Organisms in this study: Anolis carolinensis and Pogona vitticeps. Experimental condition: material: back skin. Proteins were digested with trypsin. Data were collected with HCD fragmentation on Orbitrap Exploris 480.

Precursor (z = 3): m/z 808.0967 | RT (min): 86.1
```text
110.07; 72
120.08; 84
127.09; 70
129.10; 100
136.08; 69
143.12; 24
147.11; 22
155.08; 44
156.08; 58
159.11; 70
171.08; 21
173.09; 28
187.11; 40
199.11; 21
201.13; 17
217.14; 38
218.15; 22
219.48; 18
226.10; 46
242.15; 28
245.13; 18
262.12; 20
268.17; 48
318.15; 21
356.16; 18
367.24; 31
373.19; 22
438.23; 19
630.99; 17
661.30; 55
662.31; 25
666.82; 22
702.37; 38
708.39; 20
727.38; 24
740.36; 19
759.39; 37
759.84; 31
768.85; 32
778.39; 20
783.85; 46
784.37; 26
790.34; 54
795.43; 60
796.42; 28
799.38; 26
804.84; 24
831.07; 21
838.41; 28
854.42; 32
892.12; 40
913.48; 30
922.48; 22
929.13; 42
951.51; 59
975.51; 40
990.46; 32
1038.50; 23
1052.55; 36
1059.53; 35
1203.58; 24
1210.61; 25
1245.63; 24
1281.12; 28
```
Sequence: PGLVTAYGPGLEGGTTGVSSEFVVK
Estimated confidence: 0.99
Competing matches: nothing close
Mods: none | Monoisotopic mass: 2421.2428 Da | Backbone bonds with an ion: 12 of 24 | Organism: Pogona vitticeps | Specificity: one end was not made by the enzyme | Residues whose order the peaks leave open: P1-G2, T5-Y7, P9-G10, L11-G13, G14-T15, G17-V18, S20-V24
Matched peaks: imm F at 120.08, a2 at 127.09, y1-H2O at 129.10, imm Y at 136.08, y1 at 147.11, b2 at 155.08, b3 at 268.17, b4 at 367.24, b7 at 702.37, y6 at 708.39, b8 at 759.39, y7-NH3 at 778.39, y7 at 795.43, b10 at 913.48, y9 at 951.51, y10 at 1052.55, y12 at 1210.61